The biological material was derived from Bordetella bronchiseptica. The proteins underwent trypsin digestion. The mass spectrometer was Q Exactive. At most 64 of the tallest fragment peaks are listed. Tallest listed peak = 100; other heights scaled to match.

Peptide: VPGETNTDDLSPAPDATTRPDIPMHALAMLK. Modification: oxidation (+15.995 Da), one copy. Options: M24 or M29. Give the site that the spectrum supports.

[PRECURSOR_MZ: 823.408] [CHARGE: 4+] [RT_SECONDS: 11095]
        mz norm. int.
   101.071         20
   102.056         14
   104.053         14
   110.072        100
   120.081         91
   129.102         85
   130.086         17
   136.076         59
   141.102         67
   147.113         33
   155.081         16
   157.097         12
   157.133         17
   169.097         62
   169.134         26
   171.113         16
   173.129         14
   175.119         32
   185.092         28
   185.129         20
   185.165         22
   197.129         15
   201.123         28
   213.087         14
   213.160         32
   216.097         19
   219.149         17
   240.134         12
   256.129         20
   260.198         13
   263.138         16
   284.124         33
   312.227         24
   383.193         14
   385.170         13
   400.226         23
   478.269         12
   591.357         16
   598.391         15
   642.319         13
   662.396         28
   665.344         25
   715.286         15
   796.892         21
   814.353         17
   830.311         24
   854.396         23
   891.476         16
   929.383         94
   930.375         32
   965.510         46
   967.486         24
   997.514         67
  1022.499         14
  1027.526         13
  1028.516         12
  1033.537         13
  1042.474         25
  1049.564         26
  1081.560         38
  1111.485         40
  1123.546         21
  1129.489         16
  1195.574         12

M29 is the site: VPGETNTDDLSPAPDATTRPDIPMHALAM(+15.99)LK. Take y7++ at 400.226, y5 at 591.357 and y6 at 662.396: this evidence fits M29 and not M24.

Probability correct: 0.98
Explained peaks:
| m/z | ion |
|---|---|
| 102.056 | immonium E |
| 104.053 | immonium M |
| 110.072 | immonium H |
| 129.102 | y1-H2O |
| 130.086 | y1-NH3 |
| 147.113 | y1 |
| 169.134 | a2 |
| 197.129 | b2 |
| 256.129 | int(SPA) |
| 260.198 | y2 |
| 284.124 | int(PGE) |
| 383.193 | b4 |
| 385.170 | int(PGET) |
| 400.226 | y7++ |
| 478.269 | y4 |
| 591.357 | y5 |
| 598.391 | y6-CH4SO |
| 642.319 | int(PDATTR) |
| 662.396 | y6 |
| 665.344 | y18+++ |
| 814.353 | b8 |
| 891.476 | y16++ |
| 929.383 | b9 |
| 965.510 | y18-CH4SO++ |
| 997.514 | y18++ |
| 1042.474 | b10 |
| 1049.564 | y20-CH4SO++ |
| 1081.560 | y20++ |
| 1111.485 | b11-H2O |
| 1123.546 | b22-H2O++ |
| 1129.489 | b11 |